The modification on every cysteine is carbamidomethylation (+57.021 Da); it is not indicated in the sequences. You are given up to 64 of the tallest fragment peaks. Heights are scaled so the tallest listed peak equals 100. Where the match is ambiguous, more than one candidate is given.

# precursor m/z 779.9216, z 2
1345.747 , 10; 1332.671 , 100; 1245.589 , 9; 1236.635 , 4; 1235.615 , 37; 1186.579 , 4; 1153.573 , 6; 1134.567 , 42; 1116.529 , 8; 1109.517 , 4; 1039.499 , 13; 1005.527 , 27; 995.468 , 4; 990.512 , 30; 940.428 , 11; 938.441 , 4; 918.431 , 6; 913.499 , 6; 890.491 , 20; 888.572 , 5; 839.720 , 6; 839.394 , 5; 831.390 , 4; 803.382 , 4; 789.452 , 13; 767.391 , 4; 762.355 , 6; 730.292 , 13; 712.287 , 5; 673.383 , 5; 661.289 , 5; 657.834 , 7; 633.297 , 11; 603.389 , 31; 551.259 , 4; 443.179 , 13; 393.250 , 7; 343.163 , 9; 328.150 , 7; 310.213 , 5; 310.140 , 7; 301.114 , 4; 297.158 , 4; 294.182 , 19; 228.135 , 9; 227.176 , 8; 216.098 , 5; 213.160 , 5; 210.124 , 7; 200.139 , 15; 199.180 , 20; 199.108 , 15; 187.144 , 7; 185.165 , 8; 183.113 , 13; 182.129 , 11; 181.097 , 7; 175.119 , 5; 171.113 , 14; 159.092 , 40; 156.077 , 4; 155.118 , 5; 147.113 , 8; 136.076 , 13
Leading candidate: LLPTEDTGEPLVFK (prob. 99%)
PTMs: none
Molecular formula: C72H115N15O23
Theoretical neutral mass: 1557.8290 Da
Mass error: -0.2 ppm
Cleavages seen: 10 of 13
From protein: Nucleolar pre-ribosomal-associated protein 1 (Urb1, Q571H0)
Position in protein: 1612-1625
Ions assigned: 147.113 y1; 171.113 internal PT-CO; 181.097 internal PT-H2O; 185.165 internal LV-CO; 199.108 internal PT; 199.180 a2; 213.160 internal LV; 227.176 b2; 294.182 y2; 310.140 internal PTE-H2O; 310.213 internal PLV; 328.150 internal PTE; 393.250 y3; 443.179 internal PTED; 603.389 y5; 657.834 y12-H2O^2+; 789.452 y7; 890.491 y8; 938.441 b9-H2O; 1005.527 y9; 1134.567 y10; 1235.615 y11; 1332.671 y12

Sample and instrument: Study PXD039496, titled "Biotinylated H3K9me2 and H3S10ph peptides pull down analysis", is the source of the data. The sample was taken from Mus musculus. Experimental condition: strain: EGFP-SSC cell line; material: spermatogonial stem cell lysate; treatment: H3K9me2 peptide bait; time: 48 h differentiation co-culture; extract: biotin-streptavidin peptide pull-down, on-bead digest. The peptides come from proteins digested with trypsin. For these measurements the instrument was Orbitrap Fusion Lumos. The peak lists were processed by MaxQuant, which moves fragments of known charge to their 1+ m/z.